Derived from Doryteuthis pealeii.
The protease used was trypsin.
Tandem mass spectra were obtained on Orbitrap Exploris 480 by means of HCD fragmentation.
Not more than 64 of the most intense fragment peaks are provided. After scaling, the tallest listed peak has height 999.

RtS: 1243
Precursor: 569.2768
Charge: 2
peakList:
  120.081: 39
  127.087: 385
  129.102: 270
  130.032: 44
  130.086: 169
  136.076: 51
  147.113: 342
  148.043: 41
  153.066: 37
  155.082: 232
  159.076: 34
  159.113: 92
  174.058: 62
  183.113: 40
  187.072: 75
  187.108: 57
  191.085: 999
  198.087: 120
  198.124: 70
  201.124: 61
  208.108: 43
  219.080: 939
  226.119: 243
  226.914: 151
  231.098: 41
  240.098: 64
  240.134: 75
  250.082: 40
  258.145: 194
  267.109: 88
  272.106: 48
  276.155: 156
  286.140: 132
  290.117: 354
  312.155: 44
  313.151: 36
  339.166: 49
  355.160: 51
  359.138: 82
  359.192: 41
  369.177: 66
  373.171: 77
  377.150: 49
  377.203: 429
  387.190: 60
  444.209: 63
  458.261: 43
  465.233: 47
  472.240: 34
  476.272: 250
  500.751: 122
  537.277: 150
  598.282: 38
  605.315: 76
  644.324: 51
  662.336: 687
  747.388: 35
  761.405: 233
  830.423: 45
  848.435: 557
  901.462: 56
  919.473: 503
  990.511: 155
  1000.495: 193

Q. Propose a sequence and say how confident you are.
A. M[+15.9949]AASVGEVTEK
ID confidence: 99%

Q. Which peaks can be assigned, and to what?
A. y1 +K 147.113, y2 +E 276.155, y3 +T 377.203, y4 +V 476.272, y5 +E 605.315, y6 +G 662.336, y7 +V 761.405, y8 +S 848.435, y9 +A 919.473, y10 +A 990.511, b2 +M[+15.9949]A 219.080, b3 +A 290.117, b4 +S 377.150, y1-18 129.102, y1-17 130.086, y2-18 258.145, y3-18 359.192, y4-18 458.261, y6-18 644.324, y8-18 830.423, y9-18 901.462, b2-64 155.082, b3-64 226.119, b3-18 272.106, b4-64 313.151, b4-18 359.138, b7-64 598.282, a2 191.085, prec-64(2+) 537.277, internal AS 159.076, internal SV-28 159.113, internal VT-18 183.113, internal GE 187.072, internal SV 187.108, internal VT 201.124, internal TE 231.098, internal VGE 286.140, internal SVGE 373.171, internal GEVT 387.190

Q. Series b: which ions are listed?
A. b2, b3 and b4.

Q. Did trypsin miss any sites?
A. No missed cleavages.

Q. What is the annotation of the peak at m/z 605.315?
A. The peak at m/z 605.315 is y5: the last 5 residues (EVTEK), charge 1+.

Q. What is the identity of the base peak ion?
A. The ion a2 gives the peak at m/z 191.085; it corresponds to the first 2 residues (MA), charge 1+, minus CO.